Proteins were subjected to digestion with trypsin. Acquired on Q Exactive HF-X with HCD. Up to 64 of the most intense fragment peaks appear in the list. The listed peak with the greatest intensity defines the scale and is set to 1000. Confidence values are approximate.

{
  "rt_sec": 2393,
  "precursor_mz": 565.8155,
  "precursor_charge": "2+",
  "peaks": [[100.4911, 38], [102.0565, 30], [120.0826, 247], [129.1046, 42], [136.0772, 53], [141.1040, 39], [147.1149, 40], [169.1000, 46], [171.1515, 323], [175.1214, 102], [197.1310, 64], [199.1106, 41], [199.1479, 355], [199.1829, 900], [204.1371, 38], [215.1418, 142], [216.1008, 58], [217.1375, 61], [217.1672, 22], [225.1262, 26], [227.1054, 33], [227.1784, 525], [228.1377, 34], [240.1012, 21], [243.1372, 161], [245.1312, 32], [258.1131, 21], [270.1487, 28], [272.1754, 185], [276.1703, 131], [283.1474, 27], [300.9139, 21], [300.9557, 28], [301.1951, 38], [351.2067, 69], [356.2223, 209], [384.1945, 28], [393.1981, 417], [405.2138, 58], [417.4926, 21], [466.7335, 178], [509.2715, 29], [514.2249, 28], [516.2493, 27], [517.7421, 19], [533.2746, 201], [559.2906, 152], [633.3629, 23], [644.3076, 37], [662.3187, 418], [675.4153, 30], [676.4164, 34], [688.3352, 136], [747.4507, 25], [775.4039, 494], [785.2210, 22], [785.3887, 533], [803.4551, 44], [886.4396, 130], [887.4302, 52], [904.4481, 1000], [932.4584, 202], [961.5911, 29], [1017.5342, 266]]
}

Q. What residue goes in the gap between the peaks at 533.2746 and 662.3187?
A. Taking the difference yields 129.0441, in agreement with glutamate (E), residue mass 129.0426.

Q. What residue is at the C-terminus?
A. Arginine, written R.

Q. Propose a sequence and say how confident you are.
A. ILEIEQETR
Reliability: 0.99

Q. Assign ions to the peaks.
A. E immonium (102.0565); y1 (175.1214); a2 (199.1829); int LE-28 (215.1418); int LE-18 (225.1262); b2 (227.1784); int EQ-18 (240.1012); int LE (243.1372); int EQ (258.1131); y2 (276.1703); b3 (356.2223); y3 (405.2138); y8^2 (509.2715); y4-17 (516.2493); y4 (533.2746); y5-18 (644.3076); y5 (662.3187); y6 (775.4039); y7-18 (886.4396); y7-17 (887.4302); y7 (904.4481); y8 (1017.5342)
Another precursor seems to contribute: VVFPEGTEPR [z=2] - b2 (199.1479); y2 (272.1754); y5 (559.2906); y6 (688.3352); y7 (785.3887); y8 (932.4584)